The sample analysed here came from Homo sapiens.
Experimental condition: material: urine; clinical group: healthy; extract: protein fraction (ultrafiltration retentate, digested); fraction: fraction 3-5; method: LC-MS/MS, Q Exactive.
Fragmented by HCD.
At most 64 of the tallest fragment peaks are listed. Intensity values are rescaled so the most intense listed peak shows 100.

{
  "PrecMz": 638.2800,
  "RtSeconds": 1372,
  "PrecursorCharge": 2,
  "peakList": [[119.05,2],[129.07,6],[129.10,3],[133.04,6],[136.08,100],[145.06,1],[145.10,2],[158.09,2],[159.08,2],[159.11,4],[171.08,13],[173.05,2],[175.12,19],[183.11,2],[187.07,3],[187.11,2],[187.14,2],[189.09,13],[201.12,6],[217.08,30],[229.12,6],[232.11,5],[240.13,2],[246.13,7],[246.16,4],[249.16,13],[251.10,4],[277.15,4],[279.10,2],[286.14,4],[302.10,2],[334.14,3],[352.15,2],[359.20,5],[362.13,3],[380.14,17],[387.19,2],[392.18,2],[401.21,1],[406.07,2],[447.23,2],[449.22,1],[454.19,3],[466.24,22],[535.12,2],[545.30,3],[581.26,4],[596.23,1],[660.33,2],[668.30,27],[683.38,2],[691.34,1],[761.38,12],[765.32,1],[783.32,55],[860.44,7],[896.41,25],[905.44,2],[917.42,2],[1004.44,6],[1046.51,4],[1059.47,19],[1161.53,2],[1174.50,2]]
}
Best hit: TDYLDSDYQR
ID confidence: 99%
Runners-up: n/a
Molecular formula: C54H78N14O22
Calculated monoisotopic mass: 1274.5415 Da
Explained intensity: 74%
Backbone bonds with an ion: 8 of 9
Protein match: Endonuclease domain-containing 1 protein (ENDOD1, O94919)
Measured neutral mass: 1274.545 Da
Residues whose order the peaks leave open: Y8-Q9
Ions assigned:
136.08,imm Y
158.09,y1-NH3
175.12,y1
189.09,a2
201.12,internal LD-CO
217.08,b2
229.12,internal LD
249.16,internal YL-CO
251.10,internal DY-CO
277.15,internal YL
279.10,internal DY
352.15,a3
362.13,b3-H2O
380.14,b3
392.18,internal DYL
449.22,y3-NH3
466.24,y3
581.26,y4
668.30,y5
765.32,y6-H2O
783.32,y6
896.41,y7
1059.47,y8
1174.50,y9